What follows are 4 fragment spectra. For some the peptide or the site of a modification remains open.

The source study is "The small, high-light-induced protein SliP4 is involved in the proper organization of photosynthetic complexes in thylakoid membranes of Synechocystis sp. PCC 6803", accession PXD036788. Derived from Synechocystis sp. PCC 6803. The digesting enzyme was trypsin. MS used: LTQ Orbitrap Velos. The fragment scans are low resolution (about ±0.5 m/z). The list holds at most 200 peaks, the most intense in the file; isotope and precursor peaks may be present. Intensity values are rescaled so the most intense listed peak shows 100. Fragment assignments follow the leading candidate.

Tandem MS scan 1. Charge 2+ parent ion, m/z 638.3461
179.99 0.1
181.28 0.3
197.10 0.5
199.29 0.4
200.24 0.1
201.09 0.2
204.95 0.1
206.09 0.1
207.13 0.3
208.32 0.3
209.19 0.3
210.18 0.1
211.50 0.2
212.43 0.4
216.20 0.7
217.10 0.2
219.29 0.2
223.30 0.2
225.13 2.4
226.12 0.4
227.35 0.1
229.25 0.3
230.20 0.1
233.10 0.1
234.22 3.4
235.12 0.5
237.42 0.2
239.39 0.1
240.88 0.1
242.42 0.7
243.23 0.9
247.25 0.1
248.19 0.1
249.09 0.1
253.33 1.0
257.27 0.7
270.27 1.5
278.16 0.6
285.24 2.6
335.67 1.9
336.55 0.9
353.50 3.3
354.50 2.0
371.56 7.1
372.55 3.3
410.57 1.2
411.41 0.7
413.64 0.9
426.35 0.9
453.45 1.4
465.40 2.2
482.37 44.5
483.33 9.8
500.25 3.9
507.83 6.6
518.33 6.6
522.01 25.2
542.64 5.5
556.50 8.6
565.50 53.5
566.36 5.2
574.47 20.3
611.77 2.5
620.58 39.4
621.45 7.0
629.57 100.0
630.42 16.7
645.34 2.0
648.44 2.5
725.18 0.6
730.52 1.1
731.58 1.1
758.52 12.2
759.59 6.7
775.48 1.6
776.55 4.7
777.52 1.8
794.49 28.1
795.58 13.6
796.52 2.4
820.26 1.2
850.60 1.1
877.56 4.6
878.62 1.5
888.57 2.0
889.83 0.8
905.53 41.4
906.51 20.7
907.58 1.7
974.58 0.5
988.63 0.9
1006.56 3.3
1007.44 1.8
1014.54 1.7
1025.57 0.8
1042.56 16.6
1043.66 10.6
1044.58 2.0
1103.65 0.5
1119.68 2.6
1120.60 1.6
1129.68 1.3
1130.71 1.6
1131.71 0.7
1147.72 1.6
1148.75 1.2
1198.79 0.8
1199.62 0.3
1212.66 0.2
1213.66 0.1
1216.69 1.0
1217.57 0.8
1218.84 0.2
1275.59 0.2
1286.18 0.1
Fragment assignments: 234.22: y2, 518.33: y4, 794.49: y6, 1006.56: y8, 1119.68: y9, 482.37: b4, 645.34: b5, 758.52: b6, 905.53: b7, 1042.56: b8, 522.01: b8 2+, 565.50: b9 2+, 500.25: y4-H2O, 776.55: y6-H2O, 465.40: b4-NH3, 888.57: b7-NH3, 556.50: b9-H2O 2+, 877.56: a7, 629.57: precursor-H2O 2+, 483.33: b4 M+1, 759.59: b6 M+1, 777.52: y6-H2O M+1, 795.58: y6 M+1, 906.51: b7 M+1, 1007.44: y8 M+1, 1043.66: b8 M+1, 1120.60: y9 M+1
ID: RLPDYLFHSK (0.99)
Modifications: none | Formula: C60H90N16O15 | Calculated monoisotopic mass: 1274.6772 Da

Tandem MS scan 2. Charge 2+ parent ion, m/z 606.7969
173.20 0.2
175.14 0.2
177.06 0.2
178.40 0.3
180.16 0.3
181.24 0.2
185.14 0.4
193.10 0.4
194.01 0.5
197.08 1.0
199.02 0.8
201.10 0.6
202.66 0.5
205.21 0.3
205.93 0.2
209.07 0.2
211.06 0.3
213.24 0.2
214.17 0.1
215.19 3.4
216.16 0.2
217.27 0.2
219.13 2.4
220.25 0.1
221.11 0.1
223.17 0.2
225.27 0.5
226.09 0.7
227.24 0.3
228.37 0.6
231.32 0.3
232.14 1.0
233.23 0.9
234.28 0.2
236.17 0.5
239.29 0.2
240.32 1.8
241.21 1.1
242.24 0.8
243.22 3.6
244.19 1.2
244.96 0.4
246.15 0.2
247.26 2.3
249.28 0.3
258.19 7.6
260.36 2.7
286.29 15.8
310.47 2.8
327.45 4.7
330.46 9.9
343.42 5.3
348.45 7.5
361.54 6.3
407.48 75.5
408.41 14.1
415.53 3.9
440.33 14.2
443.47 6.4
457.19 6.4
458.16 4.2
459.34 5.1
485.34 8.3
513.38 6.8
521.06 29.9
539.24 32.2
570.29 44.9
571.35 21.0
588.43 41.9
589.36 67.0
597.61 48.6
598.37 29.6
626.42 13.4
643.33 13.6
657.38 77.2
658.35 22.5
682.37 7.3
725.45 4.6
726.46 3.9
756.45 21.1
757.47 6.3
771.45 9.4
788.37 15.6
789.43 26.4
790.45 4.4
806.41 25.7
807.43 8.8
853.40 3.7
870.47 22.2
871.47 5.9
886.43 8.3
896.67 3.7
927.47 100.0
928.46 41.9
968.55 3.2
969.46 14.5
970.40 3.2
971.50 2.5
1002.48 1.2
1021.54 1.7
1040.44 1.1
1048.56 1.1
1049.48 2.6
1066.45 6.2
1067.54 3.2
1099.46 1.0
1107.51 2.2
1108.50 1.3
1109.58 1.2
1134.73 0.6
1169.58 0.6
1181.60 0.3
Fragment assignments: 570.29: y4, 657.38: y5, 756.45: y6, 870.47: y7, 927.47: y8, 521.06: y9 2+, 286.29: b3, 457.19: b5, 643.33: b7, 806.41: b8, 1066.45: b10, 853.40: y7-NH3, 539.24: b6-NH3, 788.37: b8-H2O, 789.43: b8-NH3, 886.43: b9-NH3, 1049.48: b10-NH3, 258.19: a3, 597.61: precursor-H2O 2+, 571.35: y4 M+1, 658.35: y5 M+1, 757.47: y6 M+1, 790.45: b8-NH3 M+1, 807.43: b8 M+1, 871.47: y7 M+1, 928.46: y8 M+1, 1067.54: b10 M+1
ID: DGIGNVSYPYK (0.99)
Modifications: none | Formula: C55H81N13O18 | Calculated monoisotopic mass: 1211.5823 Da

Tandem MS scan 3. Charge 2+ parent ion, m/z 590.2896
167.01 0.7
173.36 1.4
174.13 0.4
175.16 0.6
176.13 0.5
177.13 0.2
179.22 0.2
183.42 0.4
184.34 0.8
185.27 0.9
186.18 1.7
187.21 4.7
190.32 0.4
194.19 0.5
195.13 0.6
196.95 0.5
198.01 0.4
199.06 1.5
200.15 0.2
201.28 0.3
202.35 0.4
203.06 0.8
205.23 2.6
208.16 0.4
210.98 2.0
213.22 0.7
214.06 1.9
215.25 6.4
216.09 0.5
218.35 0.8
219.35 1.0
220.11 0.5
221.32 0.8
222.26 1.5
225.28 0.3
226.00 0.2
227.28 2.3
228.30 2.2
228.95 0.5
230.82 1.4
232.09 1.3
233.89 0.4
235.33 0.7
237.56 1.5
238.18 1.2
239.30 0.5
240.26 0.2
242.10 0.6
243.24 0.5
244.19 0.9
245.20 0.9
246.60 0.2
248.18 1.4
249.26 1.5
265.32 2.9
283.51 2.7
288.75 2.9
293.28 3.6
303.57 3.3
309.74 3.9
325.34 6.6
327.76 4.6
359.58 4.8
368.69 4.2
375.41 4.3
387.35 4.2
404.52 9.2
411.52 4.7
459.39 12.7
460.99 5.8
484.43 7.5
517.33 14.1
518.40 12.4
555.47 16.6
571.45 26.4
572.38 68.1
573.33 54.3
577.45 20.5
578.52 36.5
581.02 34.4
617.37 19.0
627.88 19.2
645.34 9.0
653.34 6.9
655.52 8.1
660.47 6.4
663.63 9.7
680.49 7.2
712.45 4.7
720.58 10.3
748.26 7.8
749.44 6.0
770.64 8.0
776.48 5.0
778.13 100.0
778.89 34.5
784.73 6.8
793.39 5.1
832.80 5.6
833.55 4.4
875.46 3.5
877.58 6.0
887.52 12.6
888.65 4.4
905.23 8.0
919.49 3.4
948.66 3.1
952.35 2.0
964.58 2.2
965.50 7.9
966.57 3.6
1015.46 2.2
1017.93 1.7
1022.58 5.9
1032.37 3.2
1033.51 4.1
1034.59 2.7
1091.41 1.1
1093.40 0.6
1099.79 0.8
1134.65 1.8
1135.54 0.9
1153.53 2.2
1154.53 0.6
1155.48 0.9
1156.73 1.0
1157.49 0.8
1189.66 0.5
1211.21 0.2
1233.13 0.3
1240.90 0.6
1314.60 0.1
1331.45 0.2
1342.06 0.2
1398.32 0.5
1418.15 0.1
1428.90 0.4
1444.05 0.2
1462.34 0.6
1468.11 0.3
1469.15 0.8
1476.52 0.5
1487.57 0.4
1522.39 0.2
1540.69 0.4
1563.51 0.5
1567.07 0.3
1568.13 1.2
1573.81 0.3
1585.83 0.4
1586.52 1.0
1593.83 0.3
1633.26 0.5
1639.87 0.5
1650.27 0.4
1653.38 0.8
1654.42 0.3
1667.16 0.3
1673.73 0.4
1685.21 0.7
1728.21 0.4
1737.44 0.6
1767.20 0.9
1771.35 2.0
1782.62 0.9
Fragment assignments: 404.52: y4, 776.48: b7, 215.25: y2-NH3, 581.02: precursor-H2O 2+
ID: SSQPTFQTAGR (0.35); else SWRSGAMVER at M+1 (0.20); else anything else (0.45)
Different peptides fit this precursor.

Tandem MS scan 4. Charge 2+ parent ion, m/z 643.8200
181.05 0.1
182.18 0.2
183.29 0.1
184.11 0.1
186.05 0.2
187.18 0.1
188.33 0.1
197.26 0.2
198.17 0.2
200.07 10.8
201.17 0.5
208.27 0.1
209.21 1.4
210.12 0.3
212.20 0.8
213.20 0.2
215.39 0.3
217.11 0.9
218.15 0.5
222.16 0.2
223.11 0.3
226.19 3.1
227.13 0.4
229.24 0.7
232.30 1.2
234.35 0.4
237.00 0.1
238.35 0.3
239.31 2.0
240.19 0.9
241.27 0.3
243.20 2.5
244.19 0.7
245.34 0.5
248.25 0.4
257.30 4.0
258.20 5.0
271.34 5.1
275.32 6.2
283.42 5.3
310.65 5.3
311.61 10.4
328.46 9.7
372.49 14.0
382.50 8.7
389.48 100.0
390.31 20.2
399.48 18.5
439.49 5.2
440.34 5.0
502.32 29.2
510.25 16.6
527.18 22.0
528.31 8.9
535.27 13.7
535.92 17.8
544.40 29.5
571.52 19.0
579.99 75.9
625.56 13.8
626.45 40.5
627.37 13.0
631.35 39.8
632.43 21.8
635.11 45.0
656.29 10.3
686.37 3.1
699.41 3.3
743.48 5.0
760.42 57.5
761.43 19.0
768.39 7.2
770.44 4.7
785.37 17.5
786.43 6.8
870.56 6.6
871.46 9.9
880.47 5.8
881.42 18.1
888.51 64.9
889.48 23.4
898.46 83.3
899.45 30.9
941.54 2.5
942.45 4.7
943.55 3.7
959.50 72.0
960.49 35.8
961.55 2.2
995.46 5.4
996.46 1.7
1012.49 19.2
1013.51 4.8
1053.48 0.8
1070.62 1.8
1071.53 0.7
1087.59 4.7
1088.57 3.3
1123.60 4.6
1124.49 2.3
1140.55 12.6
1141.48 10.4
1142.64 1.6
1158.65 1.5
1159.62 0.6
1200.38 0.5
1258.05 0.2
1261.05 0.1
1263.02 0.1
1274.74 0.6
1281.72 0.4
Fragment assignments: 275.32: y2, 502.32: y4, 631.35: y5, 760.42: y6, 888.51: y7, 959.50: y8, 1087.59: y9, 544.40: y9 2+, 579.99: y10 2+, 200.07: b3, 527.18: b6, 656.29: b7, 785.37: b8, 898.46: b9, 1012.49: b10, 1140.55: b11, 257.30: y2-H2O, 258.20: y2-NH3, 743.48: y6-NH3, 871.46: y7-NH3, 941.54: y8-H2O, 942.45: y8-NH3, 535.27: y9-H2O 2+, 510.25: b6-NH3, 768.39: b8-NH3, 880.47: b9-H2O, 881.42: b9-NH3, 995.46: b10-NH3, 1123.60: b11-NH3, 635.11: precursor-H2O 2+, 528.31: b6 M+1, 632.43: y5 M+1, 761.43: y6 M+1, 786.43: b8 M+1, 889.48: y7 M+1, 899.45: b9 M+1, 960.49: y8 M+1, 996.46: b10-NH3 M+1, 1013.51: b10 M+1, 1088.57: y9 M+1, 1124.49: b11-NH3 M+1, 1141.48: b11 M+1
ID: GAAQAQEEINQK (0.99)
Modifications: none | Formula: C52H87N17O21 | Calculated monoisotopic mass: 1285.6262 Da